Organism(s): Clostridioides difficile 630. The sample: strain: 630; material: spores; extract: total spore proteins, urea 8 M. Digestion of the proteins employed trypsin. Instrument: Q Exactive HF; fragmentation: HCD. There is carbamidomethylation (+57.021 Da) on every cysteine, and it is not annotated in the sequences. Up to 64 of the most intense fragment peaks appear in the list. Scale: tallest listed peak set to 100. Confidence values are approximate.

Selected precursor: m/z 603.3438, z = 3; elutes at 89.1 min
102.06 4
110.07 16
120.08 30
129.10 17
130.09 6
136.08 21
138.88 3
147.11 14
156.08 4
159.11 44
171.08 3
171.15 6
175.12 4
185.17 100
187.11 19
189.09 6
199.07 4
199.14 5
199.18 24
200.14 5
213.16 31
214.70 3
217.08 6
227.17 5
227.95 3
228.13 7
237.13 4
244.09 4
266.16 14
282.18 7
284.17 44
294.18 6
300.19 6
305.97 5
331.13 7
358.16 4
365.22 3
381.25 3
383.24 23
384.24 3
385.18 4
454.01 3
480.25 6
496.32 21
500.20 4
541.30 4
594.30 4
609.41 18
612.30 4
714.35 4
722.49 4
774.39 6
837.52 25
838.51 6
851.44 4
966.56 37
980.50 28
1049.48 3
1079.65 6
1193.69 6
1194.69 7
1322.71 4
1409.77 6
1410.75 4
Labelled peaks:
147.11: y1
284.17: y2
383.24: y3
496.32: y4
609.41: y5
722.49: y6
837.52: y7
966.56: y8
1079.65: y9
1193.69: y10
1409.77: y12
213.16: b2
300.19: b3
129.10: y1-H2O
130.09: y1-NH3
266.16: y2-H2O
282.18: b3-H2O
381.25: b4-H2O
185.17: a2
159.11: int VS-CO
187.11: int VS
189.09: int SE-CO
199.07: int SE-H2O
199.18: int II-CO
200.14: int NL-CO
217.08: int SE
227.17: int II
228.13: int NL
237.13: int VH
244.09: int EN
331.13: int SEN
358.16: int LED
102.06: immonium E
110.07: immonium H
1194.69: y10 M+1
Ranking: {"IVSVSENLEDIIIVHK": 0.99}
Mods: none
Elemental formula: C81H138N20O26
Calculated mass: 1807.0091 Da
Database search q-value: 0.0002
Source protein: Uncharacterized protein (CD630_15461, F3Y632)
Taxon: Clostridioides difficile
Residues whose order the peaks leave open: I1-V2, S5-E6